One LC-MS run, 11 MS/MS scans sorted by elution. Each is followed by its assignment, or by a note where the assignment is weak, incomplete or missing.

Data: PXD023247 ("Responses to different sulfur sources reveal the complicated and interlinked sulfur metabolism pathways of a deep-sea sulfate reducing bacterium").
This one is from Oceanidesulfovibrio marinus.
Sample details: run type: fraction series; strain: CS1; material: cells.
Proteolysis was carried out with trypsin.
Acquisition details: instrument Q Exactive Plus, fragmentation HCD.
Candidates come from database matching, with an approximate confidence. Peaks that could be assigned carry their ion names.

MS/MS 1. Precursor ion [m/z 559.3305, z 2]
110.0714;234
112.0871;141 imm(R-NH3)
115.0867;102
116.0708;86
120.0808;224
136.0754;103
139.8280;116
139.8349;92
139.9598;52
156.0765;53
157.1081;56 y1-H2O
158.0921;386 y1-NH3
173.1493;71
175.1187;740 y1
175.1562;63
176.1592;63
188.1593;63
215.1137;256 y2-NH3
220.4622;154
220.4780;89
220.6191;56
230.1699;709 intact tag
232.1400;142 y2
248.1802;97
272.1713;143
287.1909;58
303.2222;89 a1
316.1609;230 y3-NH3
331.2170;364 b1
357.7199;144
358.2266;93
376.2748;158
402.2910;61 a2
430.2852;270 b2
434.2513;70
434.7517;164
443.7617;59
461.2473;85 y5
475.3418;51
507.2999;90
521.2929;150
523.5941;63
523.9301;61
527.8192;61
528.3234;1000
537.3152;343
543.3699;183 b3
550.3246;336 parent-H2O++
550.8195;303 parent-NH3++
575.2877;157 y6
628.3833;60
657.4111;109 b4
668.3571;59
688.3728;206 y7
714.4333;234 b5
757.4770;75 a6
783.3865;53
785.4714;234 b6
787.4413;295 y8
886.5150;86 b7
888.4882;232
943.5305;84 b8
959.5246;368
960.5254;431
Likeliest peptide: [+229.1629]-TVINGATGR
Reliability: 99%
Next best: none
Modified residues: a TMT 6/10/11-plex tag on the N-terminus; Matched intensity: 51%; Backbone bonds with an ion: 8 of 8; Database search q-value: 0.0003; Taxon: Oceanidesulfovibrio marinus; Stretches of unproven order: none

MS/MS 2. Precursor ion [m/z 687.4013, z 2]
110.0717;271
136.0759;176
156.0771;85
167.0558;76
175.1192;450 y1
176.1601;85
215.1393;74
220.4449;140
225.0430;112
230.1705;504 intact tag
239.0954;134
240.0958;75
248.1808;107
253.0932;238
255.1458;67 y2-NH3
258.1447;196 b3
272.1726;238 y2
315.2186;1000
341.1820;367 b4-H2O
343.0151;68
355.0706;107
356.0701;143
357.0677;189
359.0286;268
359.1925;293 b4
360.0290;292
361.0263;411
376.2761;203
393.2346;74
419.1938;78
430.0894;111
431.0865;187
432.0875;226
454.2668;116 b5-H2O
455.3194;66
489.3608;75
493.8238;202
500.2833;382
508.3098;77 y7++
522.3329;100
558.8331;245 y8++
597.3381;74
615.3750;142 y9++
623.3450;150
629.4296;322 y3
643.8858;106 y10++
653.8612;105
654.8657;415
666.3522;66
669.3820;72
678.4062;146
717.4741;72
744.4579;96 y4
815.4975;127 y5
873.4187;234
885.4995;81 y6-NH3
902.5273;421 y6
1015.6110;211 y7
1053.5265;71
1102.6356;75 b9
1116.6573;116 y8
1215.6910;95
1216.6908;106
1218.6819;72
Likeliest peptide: SGLTISADK[+229.1629]PR
Reliability: 99%
Next best: none
Modified residues: a TMT 6/10/11-plex tag on K9; Matched intensity: 36%; Backbone bonds with an ion: 10 of 10; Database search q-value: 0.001; Taxon: Oceanidesulfovibrio marinus; Stretches of unproven order: none

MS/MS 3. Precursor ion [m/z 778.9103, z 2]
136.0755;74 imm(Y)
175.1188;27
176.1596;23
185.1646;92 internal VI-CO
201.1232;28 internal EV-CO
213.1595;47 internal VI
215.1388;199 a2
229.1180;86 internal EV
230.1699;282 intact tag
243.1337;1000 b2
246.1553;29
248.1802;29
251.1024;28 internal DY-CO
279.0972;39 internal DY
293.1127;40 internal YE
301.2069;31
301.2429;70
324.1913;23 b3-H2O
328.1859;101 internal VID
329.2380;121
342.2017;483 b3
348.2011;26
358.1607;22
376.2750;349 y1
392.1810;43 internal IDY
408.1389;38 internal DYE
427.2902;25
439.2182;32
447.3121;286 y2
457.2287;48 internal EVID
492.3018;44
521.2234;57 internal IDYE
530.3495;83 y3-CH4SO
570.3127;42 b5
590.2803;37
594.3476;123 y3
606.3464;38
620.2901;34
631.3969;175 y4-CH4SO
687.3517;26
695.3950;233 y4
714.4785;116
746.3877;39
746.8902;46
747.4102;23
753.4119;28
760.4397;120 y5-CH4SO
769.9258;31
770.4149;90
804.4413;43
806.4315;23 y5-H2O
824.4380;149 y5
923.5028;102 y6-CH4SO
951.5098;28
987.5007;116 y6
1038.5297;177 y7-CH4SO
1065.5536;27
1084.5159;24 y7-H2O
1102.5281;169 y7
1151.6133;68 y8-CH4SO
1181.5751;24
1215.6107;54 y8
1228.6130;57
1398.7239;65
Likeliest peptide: IEVIDYETM[+15.9949]AK[+229.1629]
Reliability: 99%
Next best: none
Modified residues: oxidation on M9 and a TMT 6/10/11-plex tag on K11; Matched intensity: 80%; Backbone bonds with an ion: 9 of 10; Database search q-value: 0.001; Taxon: Oceanidesulfovibrio marinus; Stretches of unproven order: I1-E2

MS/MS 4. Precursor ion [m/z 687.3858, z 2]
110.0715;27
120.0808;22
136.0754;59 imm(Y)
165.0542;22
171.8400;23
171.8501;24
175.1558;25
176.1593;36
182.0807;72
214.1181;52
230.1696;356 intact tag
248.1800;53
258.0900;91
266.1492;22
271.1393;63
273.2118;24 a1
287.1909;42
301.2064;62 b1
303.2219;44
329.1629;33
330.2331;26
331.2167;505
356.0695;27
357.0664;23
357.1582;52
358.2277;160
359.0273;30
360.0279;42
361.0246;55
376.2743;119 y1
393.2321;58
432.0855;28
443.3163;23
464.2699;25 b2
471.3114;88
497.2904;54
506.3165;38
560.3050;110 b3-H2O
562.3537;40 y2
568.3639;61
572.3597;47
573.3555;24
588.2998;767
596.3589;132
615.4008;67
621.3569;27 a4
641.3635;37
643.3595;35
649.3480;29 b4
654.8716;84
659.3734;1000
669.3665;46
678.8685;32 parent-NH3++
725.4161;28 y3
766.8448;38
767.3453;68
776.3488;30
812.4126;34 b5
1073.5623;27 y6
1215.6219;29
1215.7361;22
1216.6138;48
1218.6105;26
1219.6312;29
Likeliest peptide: [+229.1629]-AYNAYWK[+229.1629]
Reliability: 45%
Next best: another sequence or form 55%

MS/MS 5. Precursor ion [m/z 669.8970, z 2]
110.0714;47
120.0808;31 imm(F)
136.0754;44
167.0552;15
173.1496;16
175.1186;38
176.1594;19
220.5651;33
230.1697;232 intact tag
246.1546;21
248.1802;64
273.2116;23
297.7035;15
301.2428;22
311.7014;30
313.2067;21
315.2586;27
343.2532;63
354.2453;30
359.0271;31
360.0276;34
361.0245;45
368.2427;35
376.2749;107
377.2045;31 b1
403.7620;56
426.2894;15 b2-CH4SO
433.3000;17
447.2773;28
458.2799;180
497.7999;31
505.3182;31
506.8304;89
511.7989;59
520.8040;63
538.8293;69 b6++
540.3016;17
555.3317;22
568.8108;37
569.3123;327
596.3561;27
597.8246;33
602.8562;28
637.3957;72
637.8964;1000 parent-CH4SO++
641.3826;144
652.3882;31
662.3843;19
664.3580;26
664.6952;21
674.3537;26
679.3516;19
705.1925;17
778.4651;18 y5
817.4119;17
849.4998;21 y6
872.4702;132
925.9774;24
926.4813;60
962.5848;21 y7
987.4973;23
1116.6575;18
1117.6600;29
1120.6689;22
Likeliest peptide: [+229.1629]-M[+15.9949]LAASK[+229.1629]PF
Reliability: 65%
Next best: another sequence or form 35%

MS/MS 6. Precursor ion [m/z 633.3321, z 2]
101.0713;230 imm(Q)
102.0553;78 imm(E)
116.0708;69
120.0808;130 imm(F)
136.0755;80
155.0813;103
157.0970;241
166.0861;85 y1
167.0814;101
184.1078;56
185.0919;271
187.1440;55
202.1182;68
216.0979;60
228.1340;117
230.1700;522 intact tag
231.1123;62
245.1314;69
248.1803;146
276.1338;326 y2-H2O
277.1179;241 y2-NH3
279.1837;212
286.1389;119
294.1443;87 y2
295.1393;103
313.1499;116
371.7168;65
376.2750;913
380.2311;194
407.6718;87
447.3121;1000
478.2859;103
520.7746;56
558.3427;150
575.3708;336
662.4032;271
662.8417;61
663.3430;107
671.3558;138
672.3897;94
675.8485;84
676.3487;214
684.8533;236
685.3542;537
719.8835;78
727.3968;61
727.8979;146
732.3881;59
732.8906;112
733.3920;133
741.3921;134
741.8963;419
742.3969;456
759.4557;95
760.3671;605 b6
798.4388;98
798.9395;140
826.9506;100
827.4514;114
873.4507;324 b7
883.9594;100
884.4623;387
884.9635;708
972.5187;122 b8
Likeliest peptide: [+229.1629]-TGAGEDIVQF
Reliability: 65%
Next best: another sequence or form 35%

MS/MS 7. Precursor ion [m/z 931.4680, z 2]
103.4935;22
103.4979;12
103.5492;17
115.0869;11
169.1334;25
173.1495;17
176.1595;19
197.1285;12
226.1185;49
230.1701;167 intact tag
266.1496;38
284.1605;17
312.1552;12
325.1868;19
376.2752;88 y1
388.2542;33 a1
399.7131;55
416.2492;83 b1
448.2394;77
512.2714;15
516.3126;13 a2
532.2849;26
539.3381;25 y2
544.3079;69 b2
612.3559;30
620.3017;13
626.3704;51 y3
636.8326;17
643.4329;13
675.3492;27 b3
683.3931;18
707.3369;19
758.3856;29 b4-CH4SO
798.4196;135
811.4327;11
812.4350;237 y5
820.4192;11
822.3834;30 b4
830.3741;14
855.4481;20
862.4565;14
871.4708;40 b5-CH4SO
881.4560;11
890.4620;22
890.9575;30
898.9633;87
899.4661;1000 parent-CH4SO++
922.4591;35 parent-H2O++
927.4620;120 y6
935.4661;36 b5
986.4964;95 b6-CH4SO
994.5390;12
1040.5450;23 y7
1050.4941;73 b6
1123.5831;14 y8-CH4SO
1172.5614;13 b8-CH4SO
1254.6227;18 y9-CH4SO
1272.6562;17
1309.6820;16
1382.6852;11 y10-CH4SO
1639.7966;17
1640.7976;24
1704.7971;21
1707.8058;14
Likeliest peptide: [+229.1629]-WQMM[+15.9949]IN[+0.9840]GESYK[+229.1629]
Reliability: 90%
Next best: [+229.1629]-WQM[+15.9949]MIN[+0.9840]GESYK[+229.1629] 5%
These differ only in where the modification sits.
Modified residues: a TMT 6/10/11-plex tag on the N-terminus, oxidation on M4, deamidation on N6 and a TMT 6/10/11-plex tag on K11; Matched intensity: 69%; Backbone bonds with an ion: 9 of 10; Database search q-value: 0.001; Taxon: Oceanidesulfovibrio marinus; Stretches of unproven order: G7-E8

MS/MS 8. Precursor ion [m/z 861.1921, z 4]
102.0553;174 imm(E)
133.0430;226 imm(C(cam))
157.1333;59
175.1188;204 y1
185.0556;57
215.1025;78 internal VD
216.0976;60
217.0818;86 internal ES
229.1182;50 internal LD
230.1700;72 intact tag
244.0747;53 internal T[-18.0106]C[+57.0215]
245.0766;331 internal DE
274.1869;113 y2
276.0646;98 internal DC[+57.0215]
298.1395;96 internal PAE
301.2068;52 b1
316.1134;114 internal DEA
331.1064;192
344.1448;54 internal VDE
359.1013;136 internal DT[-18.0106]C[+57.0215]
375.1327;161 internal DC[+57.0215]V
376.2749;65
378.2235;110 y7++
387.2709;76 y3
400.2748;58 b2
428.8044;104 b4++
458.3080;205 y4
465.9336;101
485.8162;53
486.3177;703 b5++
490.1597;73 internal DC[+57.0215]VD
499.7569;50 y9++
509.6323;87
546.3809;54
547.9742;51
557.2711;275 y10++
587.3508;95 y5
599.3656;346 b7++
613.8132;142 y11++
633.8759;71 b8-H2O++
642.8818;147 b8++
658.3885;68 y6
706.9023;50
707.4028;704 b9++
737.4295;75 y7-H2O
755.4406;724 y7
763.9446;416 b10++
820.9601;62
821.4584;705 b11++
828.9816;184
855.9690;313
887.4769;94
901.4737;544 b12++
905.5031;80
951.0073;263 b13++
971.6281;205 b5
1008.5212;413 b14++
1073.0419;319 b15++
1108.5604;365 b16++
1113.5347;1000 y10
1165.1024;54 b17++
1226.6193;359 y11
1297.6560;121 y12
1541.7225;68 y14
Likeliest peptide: [+229.1629]-AVVK[+229.1629]DPESELDC[+57.0215]VDEAIDT[-18.0106]C[+57.0215]PAEAIVR
Reliability: 70%
Next best: [+229.1629]-AVVK[+229.1629]DPESELDC[+57.0215]VDEAID[-18.0106]TC[+57.0215]PAEAIVR 20%
These differ only in where the modification sits.
Taxon: Oceanidesulfovibrio marinus

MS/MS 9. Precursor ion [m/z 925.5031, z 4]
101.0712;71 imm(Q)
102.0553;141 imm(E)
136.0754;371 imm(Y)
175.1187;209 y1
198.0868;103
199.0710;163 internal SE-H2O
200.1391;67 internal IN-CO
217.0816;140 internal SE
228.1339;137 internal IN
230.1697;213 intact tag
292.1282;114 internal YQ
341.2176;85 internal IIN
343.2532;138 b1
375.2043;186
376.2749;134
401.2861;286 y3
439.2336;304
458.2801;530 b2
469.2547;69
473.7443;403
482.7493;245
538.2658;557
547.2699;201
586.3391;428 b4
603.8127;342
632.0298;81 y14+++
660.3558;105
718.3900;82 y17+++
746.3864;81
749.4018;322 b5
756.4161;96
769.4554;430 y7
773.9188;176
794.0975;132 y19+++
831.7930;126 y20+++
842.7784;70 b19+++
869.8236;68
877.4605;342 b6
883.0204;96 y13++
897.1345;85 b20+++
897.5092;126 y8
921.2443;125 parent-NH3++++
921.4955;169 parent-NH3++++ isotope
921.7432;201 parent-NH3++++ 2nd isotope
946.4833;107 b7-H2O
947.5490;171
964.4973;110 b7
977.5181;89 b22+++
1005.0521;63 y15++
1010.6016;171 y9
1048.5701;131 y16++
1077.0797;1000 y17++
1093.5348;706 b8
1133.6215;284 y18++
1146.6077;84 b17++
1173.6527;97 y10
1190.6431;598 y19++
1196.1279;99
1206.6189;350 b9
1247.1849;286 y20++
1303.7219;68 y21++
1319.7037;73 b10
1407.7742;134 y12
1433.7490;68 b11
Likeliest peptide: [+229.1629]-IN[+0.9840]GAYQSEIINIGSDEK[+229.1629]PHYIQPVGDILR
Reliability: 99%
Next best: none
Modified residues: a TMT 6/10/11-plex tag on the N-terminus, deamidation on N2 and a TMT 6/10/11-plex tag on K17; Matched intensity: 75%; Backbone bonds with an ion: 22 of 28; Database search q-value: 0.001; Stretches of unproven order: G3-A4, P18-H19, P23-D26

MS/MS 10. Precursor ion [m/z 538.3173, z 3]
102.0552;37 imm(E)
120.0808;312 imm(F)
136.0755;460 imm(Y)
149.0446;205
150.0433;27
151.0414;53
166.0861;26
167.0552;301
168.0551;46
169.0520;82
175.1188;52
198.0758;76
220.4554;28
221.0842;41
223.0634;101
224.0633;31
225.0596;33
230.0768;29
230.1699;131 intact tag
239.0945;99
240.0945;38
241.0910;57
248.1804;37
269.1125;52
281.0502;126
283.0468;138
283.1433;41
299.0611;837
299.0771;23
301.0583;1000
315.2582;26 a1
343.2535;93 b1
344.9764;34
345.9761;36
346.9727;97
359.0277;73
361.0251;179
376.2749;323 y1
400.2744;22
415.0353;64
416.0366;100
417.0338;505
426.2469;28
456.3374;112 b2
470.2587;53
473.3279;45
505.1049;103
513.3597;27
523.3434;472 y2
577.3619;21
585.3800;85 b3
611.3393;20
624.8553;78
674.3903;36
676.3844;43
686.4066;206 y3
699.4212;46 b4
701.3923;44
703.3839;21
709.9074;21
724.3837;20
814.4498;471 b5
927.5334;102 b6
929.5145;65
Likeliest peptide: [+229.1629]-ILENDLYFK[+229.1629]
Reliability: 99%
Next best: none
Modified residues: a TMT 6/10/11-plex tag on the N-terminus and a TMT 6/10/11-plex tag on K9; Matched intensity: 35%; Backbone bonds with an ion: 8 of 8; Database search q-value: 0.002; Taxon: Oceanidesulfovibrio marinus; Stretches of unproven order: none

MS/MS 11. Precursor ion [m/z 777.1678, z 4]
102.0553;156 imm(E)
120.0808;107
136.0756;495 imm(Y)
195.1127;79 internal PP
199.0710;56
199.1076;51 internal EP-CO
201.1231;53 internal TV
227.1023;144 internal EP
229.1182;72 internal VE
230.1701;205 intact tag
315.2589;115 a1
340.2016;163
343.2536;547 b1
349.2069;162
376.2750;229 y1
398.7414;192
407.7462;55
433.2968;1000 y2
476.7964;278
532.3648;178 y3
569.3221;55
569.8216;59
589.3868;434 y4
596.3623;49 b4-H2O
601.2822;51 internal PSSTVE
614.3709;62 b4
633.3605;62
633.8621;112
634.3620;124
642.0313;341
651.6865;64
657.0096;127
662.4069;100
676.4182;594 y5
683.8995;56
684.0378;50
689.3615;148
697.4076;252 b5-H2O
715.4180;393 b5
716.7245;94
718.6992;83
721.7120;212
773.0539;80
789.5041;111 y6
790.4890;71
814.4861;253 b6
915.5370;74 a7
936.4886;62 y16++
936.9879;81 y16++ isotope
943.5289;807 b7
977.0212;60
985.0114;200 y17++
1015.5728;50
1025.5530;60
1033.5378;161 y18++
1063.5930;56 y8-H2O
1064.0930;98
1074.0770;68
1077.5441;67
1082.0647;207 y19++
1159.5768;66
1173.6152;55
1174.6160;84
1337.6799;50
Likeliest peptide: [+229.1629]-IPSSTVEPPPPVVAGLESEYISGVGK[+229.1629], carrying a calcium ion in place of two protons (+37.947 Da) at an undetermined site
Reliability: 90%
Next best: none
Taxon: Oceanidesulfovibrio marinus